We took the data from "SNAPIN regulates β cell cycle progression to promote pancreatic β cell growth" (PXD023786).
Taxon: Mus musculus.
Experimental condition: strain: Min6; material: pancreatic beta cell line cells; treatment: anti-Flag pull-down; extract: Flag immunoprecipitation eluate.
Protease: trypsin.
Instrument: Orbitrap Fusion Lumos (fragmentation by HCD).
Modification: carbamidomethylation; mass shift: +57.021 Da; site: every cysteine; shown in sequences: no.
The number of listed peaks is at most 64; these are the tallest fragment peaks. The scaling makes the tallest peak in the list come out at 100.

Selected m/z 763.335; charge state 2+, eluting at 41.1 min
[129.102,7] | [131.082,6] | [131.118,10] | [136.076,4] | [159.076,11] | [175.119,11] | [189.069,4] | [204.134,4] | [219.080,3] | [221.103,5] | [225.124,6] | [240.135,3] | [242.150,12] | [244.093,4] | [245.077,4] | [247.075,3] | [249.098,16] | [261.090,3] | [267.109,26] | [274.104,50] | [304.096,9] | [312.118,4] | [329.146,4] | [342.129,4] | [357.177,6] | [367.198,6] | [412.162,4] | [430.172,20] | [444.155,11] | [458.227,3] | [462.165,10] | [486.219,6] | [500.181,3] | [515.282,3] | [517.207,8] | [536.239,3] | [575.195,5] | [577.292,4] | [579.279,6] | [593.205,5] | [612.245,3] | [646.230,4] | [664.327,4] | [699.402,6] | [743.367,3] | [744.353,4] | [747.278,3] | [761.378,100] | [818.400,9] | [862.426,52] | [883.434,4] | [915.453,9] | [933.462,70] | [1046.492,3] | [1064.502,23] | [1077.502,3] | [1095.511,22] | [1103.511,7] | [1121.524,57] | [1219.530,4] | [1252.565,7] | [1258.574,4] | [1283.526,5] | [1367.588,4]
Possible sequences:
1. SADMGMATPSSSVER [high, 99%]
PTMs: none
Calculated monoisotopic mass: 1524.6548 Da
Matched intensity: 68%
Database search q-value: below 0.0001
Protein match: Probable helicase senataxin (Setx, A2AKX3)
Position in protein: 1189-1203
Organism: Mus musculus
Observed mass: 1524.655 Da
Assigned peaks: 175.119 (y1); 577.292 (y5); 664.327 (y6); 761.378 (y7); 862.426 (y8); 933.462 (y9); 1064.502 (y10); 1121.524 (y11); 1252.565 (y12); 1367.588 (y13); 159.076 (b2); 274.104 (b3); 462.165 (b5); 593.205 (b6); 743.367 (y7-H2O); 744.353 (y7-NH3); 915.453 (y9-H2O); 458.227 (y9-H2O^2); 1046.492 (y10-H2O); 1103.511 (y11-H2O); 444.155 (b5-H2O); 575.195 (b6-H2O); 646.230 (b7-H2O); 747.278 (b8-H2O); 131.082 (a2); 189.069 (internal MG); 219.080 (internal DM-CO); 247.075 (internal DM); 304.096 (internal DMG); 357.177 (internal ATPS)